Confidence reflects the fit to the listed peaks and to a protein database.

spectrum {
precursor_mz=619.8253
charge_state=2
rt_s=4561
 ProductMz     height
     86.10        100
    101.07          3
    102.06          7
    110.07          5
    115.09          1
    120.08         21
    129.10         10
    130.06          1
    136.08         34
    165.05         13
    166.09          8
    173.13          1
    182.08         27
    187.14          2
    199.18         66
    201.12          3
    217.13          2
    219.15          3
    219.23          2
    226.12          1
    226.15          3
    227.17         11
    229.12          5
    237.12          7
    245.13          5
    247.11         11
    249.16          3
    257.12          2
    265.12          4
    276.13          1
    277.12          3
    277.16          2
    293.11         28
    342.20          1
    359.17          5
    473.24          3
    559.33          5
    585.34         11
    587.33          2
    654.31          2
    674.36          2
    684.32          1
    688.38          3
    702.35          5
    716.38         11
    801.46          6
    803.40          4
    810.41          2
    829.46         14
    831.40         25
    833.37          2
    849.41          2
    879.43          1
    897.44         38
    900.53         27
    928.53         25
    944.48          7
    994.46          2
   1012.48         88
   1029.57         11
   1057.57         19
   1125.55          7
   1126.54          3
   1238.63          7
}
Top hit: LIDSRPFVEY
Confidence: very strong, 99%
Modifications: none
Explained intensity: 77%
Cleavages seen: 8 of 9
Taxon: Homo sapiens
Precursor neutral mass: 1237.636 Da
Peak assignments: 86.10 immonium L/I, 1012.48 y8, 199.18 a2, 897.44 y7, 136.08 immonium Y, 293.11 y2-H2O, 182.08 y1, 900.53 a8, 928.53 b8, 120.08 immonium F, 1057.57 b9, 829.46 b7, 227.17 b2, 1029.57 a9, 585.34 b5, 1125.55 y9, 102.06 immonium E, 801.46 a7, 359.17 internal DSR, 229.12 internal ID, 245.13 internal PF, 473.24 internal PFVE, 201.12 internal ID-CO, 994.46 y8-H2O, 810.41 y6, 654.31 y5, 217.13 internal PF-CO, 342.20 b3, 879.43 y7-H2O

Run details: The sample was sourced from Homo sapiens. Sample details: extract: MHC class I immunoprecipitated peptides. The analysis was done without digesting the sample with a protease. Instrument of acquisition: orbitrap.